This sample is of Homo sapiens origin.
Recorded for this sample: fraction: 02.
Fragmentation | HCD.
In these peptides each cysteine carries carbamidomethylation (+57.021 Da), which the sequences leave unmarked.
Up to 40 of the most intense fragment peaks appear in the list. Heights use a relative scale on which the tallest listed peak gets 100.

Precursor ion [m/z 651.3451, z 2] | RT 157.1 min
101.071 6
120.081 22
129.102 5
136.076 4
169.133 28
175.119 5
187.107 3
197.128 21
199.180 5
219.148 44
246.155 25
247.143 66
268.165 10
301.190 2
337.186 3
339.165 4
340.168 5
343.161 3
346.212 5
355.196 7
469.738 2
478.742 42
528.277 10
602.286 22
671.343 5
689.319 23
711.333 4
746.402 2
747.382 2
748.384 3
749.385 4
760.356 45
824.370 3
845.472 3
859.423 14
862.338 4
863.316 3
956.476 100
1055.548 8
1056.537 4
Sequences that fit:
* FVVPVASPSGDAR - 0.99
Molecular formula: C58H92N16O18; Calculated monoisotopic mass: 1300.6776 Da; Precursor error: -1.5 ppm; Bond coverage: 8 of 12; Source protein: Filamin-A (FLNA, P21333); Residues: 2321-2333; Taxon: Homo sapiens; Order not fixed by the main ion series: F1-V2, P8-D11
What each peak is: 956.476 y10; 247.143 b2; 760.356 y8; 219.148 a2; 478.742 y10 2+; 169.133 int. VP-CO; 246.155 y2; 689.319 y7; 602.286 y6; 120.081 imm(F); 197.128 int. VP; 859.423 y9; 528.277 y11 2+; 268.165 int. PVA; 1055.548 y11; 355.196 int. PVAS; 346.212 b3; 175.119 y1; 1056.537 b11; 343.161 int. ASPS; 469.738 y10-H2O 2+